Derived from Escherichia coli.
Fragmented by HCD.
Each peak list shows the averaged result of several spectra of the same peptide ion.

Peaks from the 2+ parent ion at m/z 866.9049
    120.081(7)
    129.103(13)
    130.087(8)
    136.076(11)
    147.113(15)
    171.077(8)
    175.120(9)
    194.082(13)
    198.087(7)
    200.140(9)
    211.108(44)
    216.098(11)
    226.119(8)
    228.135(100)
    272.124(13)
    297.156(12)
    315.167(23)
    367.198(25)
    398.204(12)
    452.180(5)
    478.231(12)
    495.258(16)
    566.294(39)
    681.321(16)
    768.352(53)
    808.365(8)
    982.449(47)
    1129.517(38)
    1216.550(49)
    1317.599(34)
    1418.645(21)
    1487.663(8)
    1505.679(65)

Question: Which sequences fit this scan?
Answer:
* VQSTTSFDVSDAQGYK (0.99)

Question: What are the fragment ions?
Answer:
147.113: y1 +K
367.198: y3 +GY
495.258: y4 +Q
566.294: y5 +A
681.321: y6 +D
768.352: y7 +S
982.449: y9 +DV
1129.517: y10 +F
1216.550: y11 +S
1317.599: y12 +T
1418.645: y13 +T
1505.679: y14 +S
228.135: b2 +VQ
315.167: b3 +S
129.103: y1-H2O
130.087: y1-NH3
478.231: y4-NH3
1487.663: y14-H2O
808.365: y15-H2O^2
211.108: b2-NH3
297.156: b3-H2O
398.204: b4-H2O
200.140: a2
198.087: int QS-H2O
216.098: int QS
120.081: imm. F
136.076: imm. Y